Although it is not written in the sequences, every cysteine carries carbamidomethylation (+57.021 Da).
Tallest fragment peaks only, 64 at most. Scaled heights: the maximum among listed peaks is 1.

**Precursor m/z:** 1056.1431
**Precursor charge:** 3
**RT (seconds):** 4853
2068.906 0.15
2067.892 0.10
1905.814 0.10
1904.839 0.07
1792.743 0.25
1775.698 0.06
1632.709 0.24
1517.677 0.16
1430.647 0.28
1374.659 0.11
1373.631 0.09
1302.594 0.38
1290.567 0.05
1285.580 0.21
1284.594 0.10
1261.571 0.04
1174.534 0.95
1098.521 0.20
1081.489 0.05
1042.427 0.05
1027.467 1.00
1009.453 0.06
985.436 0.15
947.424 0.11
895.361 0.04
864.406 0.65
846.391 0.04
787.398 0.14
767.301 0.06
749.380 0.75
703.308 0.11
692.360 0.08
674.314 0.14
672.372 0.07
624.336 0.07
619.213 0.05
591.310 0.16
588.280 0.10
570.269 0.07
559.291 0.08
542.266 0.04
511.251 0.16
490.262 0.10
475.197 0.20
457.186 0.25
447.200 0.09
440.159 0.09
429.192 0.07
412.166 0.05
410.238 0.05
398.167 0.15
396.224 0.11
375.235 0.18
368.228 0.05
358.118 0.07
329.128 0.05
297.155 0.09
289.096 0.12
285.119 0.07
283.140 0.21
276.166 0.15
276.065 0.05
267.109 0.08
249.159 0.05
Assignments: {"276.065": "int CD", "276.166": "y2", "283.140": "int PNA", "289.096": "b3", "358.118": "b4-18", "375.235": "y3", "396.224": "int PNAI", "398.167": "int DPNA", "447.200": "a5", "457.186": "b5-18", "475.197": "b5", "490.262": "y4", "559.291": "int PNAIY", "570.269": "b6-18", "588.280": "b6", "591.310": "y5", "672.372": "int PNAIYL", "692.360": "y6", "703.308": "b7", "749.380": "y7", "846.391": "y8-18", "864.406": "y8", "985.436": "b10", "1009.453": "y9-18", "1027.467": "y9", "1081.489": "b11-17", "1098.521": "b11", "1174.534": "y10", "1261.571": "b12", "1284.594": "y11-18", "1285.580": "y11-17", "1302.594": "y11", "1373.631": "y12", "1374.659": "b13", "1430.647": "y13", "1517.677": "y14", "1632.709": "y15", "1775.698": "y16-17", "1792.743": "y16", "1905.814": "y17", "2068.906": "y18"}
Candidates:
- GACSVIDPNAIYLCDSGAQFYDGTTDVTR | 0.99
PTMs: only the fixed ones
Elemental formula: C134H204N36O49S2
Monoisotopic mass: 3165.4019 Da
Mass error: +1.7 ppm
Share of listed intensity explained: 83%
Neutral mass: 3165.407 Da

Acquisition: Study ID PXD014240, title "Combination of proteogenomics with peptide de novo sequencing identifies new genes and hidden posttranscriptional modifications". The specimen is from Sordaria macrospora. Conditions of this sample: strain: R19027 (wild type); genotype: wild type; genome: PRJNA391581; material: mycelium; time: 7 days; medium: BMM liquid medium; method: trypsin digestion, pH 8. Protein cleavage by trypsin.